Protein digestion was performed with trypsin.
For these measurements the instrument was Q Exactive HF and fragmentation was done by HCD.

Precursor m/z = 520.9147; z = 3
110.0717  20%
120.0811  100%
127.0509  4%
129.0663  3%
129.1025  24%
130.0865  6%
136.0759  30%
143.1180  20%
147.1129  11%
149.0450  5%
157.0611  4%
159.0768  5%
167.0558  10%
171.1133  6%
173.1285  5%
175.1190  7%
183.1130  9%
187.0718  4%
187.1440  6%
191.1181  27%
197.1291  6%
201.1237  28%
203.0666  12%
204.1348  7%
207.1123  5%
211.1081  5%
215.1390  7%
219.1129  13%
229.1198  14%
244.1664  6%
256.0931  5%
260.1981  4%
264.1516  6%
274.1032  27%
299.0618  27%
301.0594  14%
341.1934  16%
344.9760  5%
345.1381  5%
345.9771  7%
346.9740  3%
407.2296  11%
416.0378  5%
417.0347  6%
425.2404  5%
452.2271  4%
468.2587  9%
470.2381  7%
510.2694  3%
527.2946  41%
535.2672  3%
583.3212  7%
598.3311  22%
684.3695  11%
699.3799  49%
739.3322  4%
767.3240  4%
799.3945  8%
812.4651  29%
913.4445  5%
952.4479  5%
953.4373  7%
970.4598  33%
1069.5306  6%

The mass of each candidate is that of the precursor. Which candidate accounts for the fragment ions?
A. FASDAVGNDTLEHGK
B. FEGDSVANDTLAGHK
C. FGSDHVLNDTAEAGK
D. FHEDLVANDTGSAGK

A
Matching b and y ions: 12 for A, 2 for B, 2 for C and 2 for D.

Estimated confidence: 0.99
What each peak is:
m/z 120.0811: F immonium
m/z 970.4598: y9
m/z 191.1181: a2
m/z 274.1032: int. ASD
m/z 129.1025: y1-H2O
m/z 110.0717: H immonium
m/z 341.1934: y3
m/z 219.1129: b2
m/z 684.3695: y6
m/z 147.1129: y1
m/z 799.3945: y7
m/z 470.2381: y4
m/z 583.3212: y5
m/z 953.4373: y9-NH3
m/z 204.1348: y2
m/z 1069.5306: y10
m/z 130.0865: y1-NH3
m/z 952.4479: y9-H2O
m/z 256.0931: int. ASD-H2O
m/z 913.4445: y8
m/z 345.1381: int. ASDA
m/z 452.2271: y4-H2O
m/z 535.2672: y10^2+